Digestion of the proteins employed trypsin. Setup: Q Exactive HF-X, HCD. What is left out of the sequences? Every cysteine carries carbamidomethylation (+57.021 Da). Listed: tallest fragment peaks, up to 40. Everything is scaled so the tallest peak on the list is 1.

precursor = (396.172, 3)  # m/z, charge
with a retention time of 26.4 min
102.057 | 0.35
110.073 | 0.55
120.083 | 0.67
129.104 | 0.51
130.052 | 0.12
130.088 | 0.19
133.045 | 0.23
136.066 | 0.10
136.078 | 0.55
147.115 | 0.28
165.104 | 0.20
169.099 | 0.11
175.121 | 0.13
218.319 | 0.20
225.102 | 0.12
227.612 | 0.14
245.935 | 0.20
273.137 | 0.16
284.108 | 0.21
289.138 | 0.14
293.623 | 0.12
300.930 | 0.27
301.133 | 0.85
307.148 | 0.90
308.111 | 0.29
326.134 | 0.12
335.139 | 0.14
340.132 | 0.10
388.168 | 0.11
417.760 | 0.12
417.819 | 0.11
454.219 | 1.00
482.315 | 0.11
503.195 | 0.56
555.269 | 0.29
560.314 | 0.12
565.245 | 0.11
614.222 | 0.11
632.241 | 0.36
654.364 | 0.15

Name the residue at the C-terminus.
Lysine, K.

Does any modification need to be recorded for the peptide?
No.

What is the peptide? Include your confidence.
1) YHSDETFCK [99%]

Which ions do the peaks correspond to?
immonium E = 102.057; immonium H = 110.073; immonium F = 120.083; y1-H2O = 129.104; y1-NH3 = 130.088; immonium C(cam) = 133.045; immonium Y = 136.078; y1 = 147.115; internal HS = 225.102; y3^2 = 227.612; a2 = 273.137; y2-H2O = 289.138; b2 = 301.133; y2 = 307.148; internal FC = 308.111; internal HSD = 340.132; b3 = 388.168; y3 = 454.219; b4 = 503.195; y4 = 555.269; b5-H2O = 614.222; b5 = 632.241

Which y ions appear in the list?
y1, y2, y3 and y4.

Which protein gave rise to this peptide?
HAD family hydrolase (RAK27_05710, A0AAW9K4G5, Carnobacterium maltaromaticum), residues 46 to 54.